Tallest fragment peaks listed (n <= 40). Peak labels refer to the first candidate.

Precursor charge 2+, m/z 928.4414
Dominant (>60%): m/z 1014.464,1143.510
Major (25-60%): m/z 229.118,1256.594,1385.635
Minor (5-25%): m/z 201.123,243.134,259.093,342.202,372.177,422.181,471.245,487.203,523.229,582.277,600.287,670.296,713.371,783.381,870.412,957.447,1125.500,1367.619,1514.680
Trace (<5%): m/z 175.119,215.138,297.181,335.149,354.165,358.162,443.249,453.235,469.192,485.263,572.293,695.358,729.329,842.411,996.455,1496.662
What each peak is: 175.119: y1, 201.123: a2, 215.138: int LE-28, 229.118: b2, 243.134: int LE, 259.093: int EE, 335.149: y2, 342.202: b3, 354.165: int LEE-18, 372.177: int LEE, 422.181: y3, 443.249: a4, 453.235: b4-18, 471.245: b4, 485.263: int LLEE, 523.229: y4, 572.293: a5, 582.277: b5-18, 600.287: b5, 670.296: y5, 695.358: b6-18, 713.371: b6, 783.381: y6, 842.411: b7, 870.412: y7, 957.447: y8, 996.455: y9-18, 1014.464: y9, 1125.500: y10-18, 1143.510: y10, 1256.594: y11, 1367.619: y12-18, 1385.635: y12, 1496.662: y13-18, 1514.680: y13
Peptide call: DLLEEIEGSSLFTSC[Carbamidomethyl]R
Confidence: 0.99
Mods: carbamidomethylation on C15
Monoisotopic mass: 1854.8669 Da
Intensity explained: 97%
Backbone bonds with an ion: 14 of 15
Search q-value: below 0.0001
Source protein: Uncharacterized protein (SMACR_08935, A0A8S8ZPW9)
Organism: Sordaria macrospora
Order not shown by the fragments: D1-L2

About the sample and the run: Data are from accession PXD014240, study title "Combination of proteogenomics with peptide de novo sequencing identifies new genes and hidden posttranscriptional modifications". The biological material was derived from Sordaria macrospora. The sample: strain: R19027 (wild type); genotype: wild type; genome: PRJNA391581; material: mycelium; time: 7 days; medium: BMM liquid medium; method: trypsin digestion, pH 8. Proteins were proteolysed with trypsin.